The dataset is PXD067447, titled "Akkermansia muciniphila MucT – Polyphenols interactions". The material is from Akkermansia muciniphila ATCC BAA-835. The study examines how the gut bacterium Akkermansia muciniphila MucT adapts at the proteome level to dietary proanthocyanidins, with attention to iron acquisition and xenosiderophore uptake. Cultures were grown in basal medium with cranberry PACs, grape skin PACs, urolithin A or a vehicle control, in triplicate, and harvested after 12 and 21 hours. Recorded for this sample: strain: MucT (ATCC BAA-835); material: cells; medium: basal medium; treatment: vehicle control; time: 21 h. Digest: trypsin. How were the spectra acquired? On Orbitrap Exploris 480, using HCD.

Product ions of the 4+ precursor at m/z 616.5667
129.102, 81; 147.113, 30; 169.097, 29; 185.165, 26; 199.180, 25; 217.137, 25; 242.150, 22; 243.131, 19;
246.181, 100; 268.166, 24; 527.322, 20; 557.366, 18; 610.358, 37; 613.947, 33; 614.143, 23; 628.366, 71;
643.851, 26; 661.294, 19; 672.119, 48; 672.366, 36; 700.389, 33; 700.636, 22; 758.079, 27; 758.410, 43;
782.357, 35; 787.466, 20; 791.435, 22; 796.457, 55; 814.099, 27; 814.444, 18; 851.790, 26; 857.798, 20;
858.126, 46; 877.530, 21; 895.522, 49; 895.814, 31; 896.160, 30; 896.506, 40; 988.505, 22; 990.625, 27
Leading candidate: STRDYLDEHGFLEIETPILSK
Posterior probability: 90%
PTMs: none
Formula: C110H171N27O37
Calculated mass: 2462.2329 Da
Share of listed intensity explained: 14%
Bonds covered: 4 of 20
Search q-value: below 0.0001
Measured neutral mass: 2462.238 Da
Residues whose order the peaks leave open: S1-F11, L12-E13, I14-T16, P17-S20
Fragment ions:
m/z 129.102: y1-H2O
m/z 147.113: y1
m/z 557.366: y5
m/z 661.294: b11++
m/z 782.357: b13++